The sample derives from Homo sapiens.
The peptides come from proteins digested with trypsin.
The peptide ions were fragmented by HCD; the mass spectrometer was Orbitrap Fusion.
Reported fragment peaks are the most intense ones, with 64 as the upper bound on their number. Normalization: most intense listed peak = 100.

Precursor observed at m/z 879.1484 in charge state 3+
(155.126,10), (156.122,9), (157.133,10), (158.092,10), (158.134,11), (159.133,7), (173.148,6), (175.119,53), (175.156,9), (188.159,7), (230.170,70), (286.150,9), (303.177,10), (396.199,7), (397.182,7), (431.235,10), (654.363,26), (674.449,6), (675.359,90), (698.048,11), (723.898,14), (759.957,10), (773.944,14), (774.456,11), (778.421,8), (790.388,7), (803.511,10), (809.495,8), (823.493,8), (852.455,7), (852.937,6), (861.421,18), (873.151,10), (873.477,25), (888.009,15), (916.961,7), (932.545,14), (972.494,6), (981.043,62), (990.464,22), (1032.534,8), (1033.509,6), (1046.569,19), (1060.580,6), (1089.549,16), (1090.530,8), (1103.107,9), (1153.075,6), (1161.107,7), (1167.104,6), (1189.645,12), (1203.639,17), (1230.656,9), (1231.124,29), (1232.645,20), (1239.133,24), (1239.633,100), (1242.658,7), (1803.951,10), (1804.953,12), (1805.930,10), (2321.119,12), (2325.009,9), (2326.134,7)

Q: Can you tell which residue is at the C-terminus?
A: R, that is, arginine.

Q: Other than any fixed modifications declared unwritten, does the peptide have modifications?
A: Yes, report a TMT 6/10/11-plex tag on the N-terminus, a TMT 6/10/11-plex tag on K2 and a TMT 6/10/11-plex tag on K7.

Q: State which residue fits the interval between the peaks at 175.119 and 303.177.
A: The observed gap, 128.058, agrees with the residue mass of glutamine (Q), 128.059.

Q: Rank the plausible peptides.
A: (tmt)-SK(tmt)EEQEK(tmt)VEADMIQQR
How sure: almost certain, 99%

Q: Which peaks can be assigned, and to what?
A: 675.359 y_5; 230.170 cleaved tag; 981.043 b_11^2; 175.119 y_1; 873.477 prec-NH3^3; 990.464 y_8; 1046.569 b_12^2; 861.421 y_7; 888.009 b_9^2; 773.944 b_7^2; 932.545 b_4; 723.898 y_10^2; 1189.645 b_6; 803.511 b_3; 303.177 y_2; 431.235 y_3; 873.151 prec-H2O^3; 158.092 y_1-NH3; 1103.107 b_13^2; 286.150 y_2-NH3; 823.493 b_8^2; 852.455 y_12^2; 790.388 y_6; 916.961 y_13^2; 972.494 y_14-H2O^2